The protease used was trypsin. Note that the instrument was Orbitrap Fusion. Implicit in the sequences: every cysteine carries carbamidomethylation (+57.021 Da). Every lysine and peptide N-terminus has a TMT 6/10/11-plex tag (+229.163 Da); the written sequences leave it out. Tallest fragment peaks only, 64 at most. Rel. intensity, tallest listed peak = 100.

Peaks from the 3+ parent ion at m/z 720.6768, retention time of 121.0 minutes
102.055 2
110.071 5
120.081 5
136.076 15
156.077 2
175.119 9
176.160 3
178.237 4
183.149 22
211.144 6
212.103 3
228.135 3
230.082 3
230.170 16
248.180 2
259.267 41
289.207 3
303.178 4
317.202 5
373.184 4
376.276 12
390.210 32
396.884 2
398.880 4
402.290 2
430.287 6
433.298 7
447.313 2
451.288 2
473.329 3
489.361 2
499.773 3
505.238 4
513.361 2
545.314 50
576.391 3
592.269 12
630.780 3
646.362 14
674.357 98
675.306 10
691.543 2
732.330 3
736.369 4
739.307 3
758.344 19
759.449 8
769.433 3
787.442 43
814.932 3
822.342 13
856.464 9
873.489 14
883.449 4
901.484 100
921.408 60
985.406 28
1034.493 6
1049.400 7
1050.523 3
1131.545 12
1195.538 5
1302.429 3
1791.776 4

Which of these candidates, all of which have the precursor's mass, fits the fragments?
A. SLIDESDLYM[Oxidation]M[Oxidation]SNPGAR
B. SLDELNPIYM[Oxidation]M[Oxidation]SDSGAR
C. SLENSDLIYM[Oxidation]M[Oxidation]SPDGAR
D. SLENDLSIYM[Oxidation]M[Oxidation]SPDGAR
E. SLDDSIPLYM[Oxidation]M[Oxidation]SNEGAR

The answer is SLDELNPIYM[Oxidation]M[Oxidation]SDSGAR, option B. A count of matched b and y ions gives 5 for A, 13 for B, 4 for C, 5 for D and 5 for E.

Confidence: firm
Annotation: 901.484: b6+; 674.357: b4+; 545.314: b3+; 787.442: b5+; 390.210: y4+; 985.406: y9-CH4SO+; 183.149: internal PI-CO; 230.170: intact tag; 136.076: imm. Y; 646.362: a4+; 873.489: a6+; 822.342: y8-CH4SO+; 592.269: y6+; 675.306: y7-CH4SO+; 175.119: y1+; 759.449: a5+; 1049.400: y9+; 430.287: b2+; 211.144: internal PI; 1195.538: y11-CH4SO+; 317.202: b1+; 303.178: y3+; 373.184: y4-NH3+; 505.238: y5+; 739.307: y7+; 769.433: b5-H2O+; 228.135: internal LN; 289.207: a1+; 212.103: internal NP; 102.055: imm. E; 402.290: a2+